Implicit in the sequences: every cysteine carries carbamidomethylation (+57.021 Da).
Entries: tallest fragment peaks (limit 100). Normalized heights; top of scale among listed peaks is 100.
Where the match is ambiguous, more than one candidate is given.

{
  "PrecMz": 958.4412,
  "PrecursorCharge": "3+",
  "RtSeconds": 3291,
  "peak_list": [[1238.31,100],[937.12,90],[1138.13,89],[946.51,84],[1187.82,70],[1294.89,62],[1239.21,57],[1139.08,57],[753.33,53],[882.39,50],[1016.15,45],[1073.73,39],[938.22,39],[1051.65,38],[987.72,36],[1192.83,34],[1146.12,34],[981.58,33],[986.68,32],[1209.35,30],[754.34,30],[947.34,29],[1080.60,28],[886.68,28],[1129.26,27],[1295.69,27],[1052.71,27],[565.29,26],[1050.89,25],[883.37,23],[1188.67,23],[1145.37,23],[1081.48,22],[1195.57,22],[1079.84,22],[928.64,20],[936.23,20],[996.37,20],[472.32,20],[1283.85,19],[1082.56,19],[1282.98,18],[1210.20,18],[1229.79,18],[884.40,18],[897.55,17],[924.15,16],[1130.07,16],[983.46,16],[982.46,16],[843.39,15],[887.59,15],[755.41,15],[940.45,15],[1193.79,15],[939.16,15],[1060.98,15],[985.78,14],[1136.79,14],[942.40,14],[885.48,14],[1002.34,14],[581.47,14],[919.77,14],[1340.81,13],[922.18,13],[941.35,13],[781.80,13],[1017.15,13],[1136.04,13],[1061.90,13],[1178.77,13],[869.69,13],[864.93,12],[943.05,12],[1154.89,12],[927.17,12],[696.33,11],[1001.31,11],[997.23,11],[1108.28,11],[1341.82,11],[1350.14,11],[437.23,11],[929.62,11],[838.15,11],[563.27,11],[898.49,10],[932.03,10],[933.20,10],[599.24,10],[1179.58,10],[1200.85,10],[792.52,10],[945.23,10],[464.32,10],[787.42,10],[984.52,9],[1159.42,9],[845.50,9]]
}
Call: not identified
Precursor neutral mass: 2872.302 Da

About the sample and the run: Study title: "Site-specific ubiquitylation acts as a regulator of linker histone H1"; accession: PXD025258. Sample conditions: method: intact protein mass, micrOTOF II ESI-TOF. Cleavage enzyme: trypsin. Which fragmentation method? CID. Fragment masses are of low resolution, good to about 0.5 m/z.